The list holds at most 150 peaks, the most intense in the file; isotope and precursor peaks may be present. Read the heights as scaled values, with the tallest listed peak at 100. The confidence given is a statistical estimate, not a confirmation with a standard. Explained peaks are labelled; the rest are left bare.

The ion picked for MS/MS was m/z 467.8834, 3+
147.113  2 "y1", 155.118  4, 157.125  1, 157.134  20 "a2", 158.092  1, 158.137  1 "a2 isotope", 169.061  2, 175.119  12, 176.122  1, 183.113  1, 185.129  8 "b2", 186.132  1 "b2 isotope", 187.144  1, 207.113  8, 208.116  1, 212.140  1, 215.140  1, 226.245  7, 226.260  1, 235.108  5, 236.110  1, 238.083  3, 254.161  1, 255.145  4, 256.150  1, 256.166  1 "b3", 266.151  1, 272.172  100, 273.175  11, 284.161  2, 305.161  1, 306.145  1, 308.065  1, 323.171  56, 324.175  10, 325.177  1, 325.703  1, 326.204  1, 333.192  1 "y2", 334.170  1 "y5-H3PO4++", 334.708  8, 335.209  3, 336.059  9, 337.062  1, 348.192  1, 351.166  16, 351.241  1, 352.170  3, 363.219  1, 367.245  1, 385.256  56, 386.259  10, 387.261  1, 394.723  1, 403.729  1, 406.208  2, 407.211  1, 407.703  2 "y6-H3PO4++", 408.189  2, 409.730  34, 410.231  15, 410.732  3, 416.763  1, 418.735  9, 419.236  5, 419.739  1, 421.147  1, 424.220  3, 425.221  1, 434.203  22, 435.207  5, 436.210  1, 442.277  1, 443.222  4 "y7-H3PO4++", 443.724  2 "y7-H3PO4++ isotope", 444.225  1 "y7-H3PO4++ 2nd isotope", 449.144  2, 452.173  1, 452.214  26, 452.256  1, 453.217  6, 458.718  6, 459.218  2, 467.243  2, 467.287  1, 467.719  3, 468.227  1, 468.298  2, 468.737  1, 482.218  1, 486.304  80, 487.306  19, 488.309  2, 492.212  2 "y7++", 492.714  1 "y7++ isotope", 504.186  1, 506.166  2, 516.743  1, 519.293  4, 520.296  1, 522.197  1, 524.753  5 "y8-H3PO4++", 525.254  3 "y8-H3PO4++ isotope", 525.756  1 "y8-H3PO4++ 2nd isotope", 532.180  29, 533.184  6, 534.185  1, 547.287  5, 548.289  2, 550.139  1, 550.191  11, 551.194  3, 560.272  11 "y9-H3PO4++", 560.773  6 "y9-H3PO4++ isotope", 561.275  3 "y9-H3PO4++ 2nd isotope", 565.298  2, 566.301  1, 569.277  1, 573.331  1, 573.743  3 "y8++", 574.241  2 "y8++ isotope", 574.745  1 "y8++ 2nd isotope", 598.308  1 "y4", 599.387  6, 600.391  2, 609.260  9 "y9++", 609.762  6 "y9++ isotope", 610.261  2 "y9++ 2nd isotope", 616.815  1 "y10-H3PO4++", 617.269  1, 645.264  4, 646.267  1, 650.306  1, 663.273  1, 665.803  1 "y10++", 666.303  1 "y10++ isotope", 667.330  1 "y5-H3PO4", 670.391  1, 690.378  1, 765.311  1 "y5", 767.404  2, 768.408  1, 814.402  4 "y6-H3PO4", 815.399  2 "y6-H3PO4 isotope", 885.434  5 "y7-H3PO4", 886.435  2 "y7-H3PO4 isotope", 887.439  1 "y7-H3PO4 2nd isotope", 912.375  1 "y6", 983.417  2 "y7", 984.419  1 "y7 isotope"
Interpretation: ALAYAFS(ph)HQWK
Conf.: 0.90
Next best: n/a
Monoisotopic mass: 1400.6278 Da | Precursor mass error: +0.4 ppm | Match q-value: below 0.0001 | Neutral mass: 1400.628 Da | Residues whose order the peaks leave open: H8-Q9

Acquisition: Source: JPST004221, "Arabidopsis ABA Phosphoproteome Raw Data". The sample originates from Arabidopsis thaliana. The sample: strain: Col-0; genotype: wild type; material: root; treatment: abscisic acid (ABA); dose: 50 µM; time: 0 min; extract: phosphopeptide enrichment (HAMMOC). The protease here was trypsin. Precursors were fragmented using HCD; instrument: Q Exactive.